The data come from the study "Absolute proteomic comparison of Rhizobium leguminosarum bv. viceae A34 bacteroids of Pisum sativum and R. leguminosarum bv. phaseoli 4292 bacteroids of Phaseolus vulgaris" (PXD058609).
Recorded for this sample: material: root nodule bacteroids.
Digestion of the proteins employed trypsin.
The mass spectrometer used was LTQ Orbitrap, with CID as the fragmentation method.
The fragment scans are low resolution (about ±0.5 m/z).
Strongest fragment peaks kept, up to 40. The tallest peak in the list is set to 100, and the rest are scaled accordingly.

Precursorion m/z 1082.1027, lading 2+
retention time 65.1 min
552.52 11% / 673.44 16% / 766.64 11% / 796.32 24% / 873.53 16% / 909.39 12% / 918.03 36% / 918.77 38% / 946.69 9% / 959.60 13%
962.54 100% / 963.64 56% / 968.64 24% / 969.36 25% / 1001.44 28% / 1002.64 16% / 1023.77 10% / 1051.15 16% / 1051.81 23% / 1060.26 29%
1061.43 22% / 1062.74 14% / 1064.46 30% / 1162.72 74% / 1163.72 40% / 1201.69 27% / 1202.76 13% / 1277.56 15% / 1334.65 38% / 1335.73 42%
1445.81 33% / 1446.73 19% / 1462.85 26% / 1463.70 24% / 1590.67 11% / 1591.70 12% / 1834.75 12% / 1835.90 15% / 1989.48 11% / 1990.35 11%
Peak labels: [(552.52, "y4"), (673.44, "a6"), (766.64, "y6"), (796.32, "y14 2+"), (918.03, "y16 2+"), (959.60, "y17-H2O 2+"), (962.54, "y8"), (963.64, "y8 iso1"), (968.64, "y17 2+"), (1001.44, "b9"), (1023.77, "y18-H2O 2+"), (1162.72, "y10"), (1163.72, "y10 iso1"), (1201.69, "b11"), (1202.76, "b11 iso1"), (1277.56, "y11"), (1334.65, "y12"), (1445.81, "y13-NH3"), (1446.73, "y13-NH3 iso1"), (1462.85, "y13"), (1463.70, "y13 iso1"), (1590.67, "y14"), (1591.70, "y14 iso1"), (1834.75, "y16"), (1835.90, "y16 iso1")]
Best candidate: VKTPFKQGDTVPVTLTFER
Chance of being right: 0.99
Not ruled out: -
Elemental formula: C99H159N25O29
Error: +8.0 ppm
Matched intensity: 69%
Backbone bonds with an ion: 10 of 18
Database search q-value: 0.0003
Order not shown by the fragments: V1-K2, P4-F5, T10-V11, P12-V13, T14-L15, T16-R19